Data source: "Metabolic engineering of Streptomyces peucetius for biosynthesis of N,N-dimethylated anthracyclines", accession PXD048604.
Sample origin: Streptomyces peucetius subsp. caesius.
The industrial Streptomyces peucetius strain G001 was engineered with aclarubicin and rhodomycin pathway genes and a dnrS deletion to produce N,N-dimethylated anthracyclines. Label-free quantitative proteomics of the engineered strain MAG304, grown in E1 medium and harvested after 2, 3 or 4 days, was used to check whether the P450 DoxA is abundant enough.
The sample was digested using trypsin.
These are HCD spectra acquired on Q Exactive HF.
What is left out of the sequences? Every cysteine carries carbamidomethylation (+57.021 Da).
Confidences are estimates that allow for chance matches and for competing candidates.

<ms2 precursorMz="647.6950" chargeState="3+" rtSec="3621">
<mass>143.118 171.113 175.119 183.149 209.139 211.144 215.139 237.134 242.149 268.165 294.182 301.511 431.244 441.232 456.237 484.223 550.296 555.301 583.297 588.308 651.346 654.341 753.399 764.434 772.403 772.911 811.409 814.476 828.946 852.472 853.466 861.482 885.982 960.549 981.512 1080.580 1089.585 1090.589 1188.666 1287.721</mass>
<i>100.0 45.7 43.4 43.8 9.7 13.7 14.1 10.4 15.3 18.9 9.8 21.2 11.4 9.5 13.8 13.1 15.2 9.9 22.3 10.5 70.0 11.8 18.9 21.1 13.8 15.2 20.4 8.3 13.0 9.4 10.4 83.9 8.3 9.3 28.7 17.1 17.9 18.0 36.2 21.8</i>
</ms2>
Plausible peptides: {"AVAAGFHVVEVPITFVER": "confident"}
Elemental formula: C91H141N23O24
Calculated monoisotopic mass: 1940.0520 Da
Precursor mass error: +5.8 ppm
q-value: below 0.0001
Taxon: Streptomyces peucetius
Measured neutral mass: 1940.063 Da
Order not shown by the fragments: A1-V2, A4-H7, F15-E17
Peak labels:
175.119 y1
550.296 y4
651.346 y5
764.434 y6
861.482 y7
431.244 y7++
960.549 y8
1089.585 y9
1188.666 y10
1287.721 y11
885.982 y16++
171.113 b2
242.149 b3
654.341 b7
753.399 b8
852.472 b9
981.512 b10
1080.580 b11
143.118 a2
183.149 internal PI-CO
209.139 internal HV-CO
211.144 internal PI
215.139 internal IT
237.134 internal HV
1090.589 y9 isotope